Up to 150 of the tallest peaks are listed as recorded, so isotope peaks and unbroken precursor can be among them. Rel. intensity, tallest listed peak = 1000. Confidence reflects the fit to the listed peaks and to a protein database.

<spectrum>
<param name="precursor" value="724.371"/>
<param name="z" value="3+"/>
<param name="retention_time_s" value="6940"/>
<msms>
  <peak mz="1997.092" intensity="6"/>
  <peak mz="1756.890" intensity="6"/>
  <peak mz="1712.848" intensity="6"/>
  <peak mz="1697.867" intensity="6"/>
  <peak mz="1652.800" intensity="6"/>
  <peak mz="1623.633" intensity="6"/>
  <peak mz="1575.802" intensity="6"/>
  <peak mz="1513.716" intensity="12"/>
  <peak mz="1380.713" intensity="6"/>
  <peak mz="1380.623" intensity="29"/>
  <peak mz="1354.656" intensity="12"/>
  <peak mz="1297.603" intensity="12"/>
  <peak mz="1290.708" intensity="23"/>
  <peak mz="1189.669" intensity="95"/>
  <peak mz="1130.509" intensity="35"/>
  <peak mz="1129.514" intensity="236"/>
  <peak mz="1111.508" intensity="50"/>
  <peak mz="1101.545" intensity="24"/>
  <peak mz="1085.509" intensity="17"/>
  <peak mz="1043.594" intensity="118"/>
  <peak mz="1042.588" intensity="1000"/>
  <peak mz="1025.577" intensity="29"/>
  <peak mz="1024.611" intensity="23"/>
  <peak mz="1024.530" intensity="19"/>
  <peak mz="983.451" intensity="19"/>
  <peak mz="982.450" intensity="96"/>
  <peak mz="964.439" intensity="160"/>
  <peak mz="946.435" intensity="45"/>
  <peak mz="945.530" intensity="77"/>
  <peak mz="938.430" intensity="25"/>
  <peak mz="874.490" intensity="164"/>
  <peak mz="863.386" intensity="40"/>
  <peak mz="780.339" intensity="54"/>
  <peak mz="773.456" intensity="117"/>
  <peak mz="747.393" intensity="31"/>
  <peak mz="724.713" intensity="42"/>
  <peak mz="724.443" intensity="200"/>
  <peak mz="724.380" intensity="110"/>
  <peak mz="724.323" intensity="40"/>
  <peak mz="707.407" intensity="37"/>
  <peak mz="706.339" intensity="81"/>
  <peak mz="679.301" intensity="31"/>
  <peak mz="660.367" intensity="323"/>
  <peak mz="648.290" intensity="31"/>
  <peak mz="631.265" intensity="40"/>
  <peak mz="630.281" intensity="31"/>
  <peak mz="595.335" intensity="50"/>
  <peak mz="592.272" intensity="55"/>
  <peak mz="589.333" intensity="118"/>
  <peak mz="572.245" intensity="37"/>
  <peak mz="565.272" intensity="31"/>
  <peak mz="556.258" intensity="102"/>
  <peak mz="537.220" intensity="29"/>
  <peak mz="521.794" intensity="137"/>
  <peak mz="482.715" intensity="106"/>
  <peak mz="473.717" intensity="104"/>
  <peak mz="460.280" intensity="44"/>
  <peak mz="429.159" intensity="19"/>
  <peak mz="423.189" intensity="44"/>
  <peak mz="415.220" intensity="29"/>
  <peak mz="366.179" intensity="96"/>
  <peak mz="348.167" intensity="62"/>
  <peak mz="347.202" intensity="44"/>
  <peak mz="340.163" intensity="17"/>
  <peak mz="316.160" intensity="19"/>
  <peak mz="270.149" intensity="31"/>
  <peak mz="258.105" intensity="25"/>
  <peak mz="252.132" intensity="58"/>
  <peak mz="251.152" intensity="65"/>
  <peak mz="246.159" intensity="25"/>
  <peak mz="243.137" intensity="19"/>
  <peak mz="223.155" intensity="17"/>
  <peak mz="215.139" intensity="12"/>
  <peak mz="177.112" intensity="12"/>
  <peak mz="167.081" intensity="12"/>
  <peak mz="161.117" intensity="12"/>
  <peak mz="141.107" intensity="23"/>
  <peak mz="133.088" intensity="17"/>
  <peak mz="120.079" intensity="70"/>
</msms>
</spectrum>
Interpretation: HLDPESTTTFPATLAELTAR (near certain, 99%)
Modifications: none
Monoisotopic mass: 2170.0906 Da
Matched intensity: 74%
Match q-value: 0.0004
Measured neutral mass: 2170.091 Da
Matched peaks: 120.079 is imm. F, 215.139 is internal TL, 223.155 is a2, 246.159 is y2, 251.152 is b2, 347.202 is y3, 348.167 is b3-H2O, 366.179 is b3, 415.220 is internal TLAE, 429.159 is internal DPES, 460.280 is y4, 482.715 is b9-H2O++, 521.794 is y10++, 556.258 is b10-H2O++, 565.272 is b10++, 589.333 is y5, 592.272 is b5, 595.335 is y11++, 660.367 is y6, 679.301 is b6, 773.456 is y7, 780.339 is b7, 863.386 is b8-H2O, 874.490 is y8, 945.530 is y9, 964.439 is b9-H2O, 982.450 is b9, 983.451 is b9 isotope, 1025.577 is y10-NH3, 1042.588 is y10, 1043.594 is y10 isotope, 1111.508 is b10-H2O, 1129.514 is b10, 1130.509 is b10 isotope, 1189.669 is y11, 1290.708 is y12, 1297.603 is b12, 1380.623 is b13-H2O

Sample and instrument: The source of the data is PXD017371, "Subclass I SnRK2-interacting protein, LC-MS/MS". Taxon: Arabidopsis thaliana. Subclass I SnRK2-GFP or GFP-only expressing Arabidopsis seedlings were treated with mannitol and immunoprecipitated with anti-GFP beads to find interacting proteins. Identified by LC-MS/MS, with GFP-only plants as the control for nonspecific binders. Sample details: material: seedlings, GFP immunoprecipitate; extract: anti-GFP co-immunoprecipitation. Protease: trypsin. Acquisition instrument: TripleTOF 5600.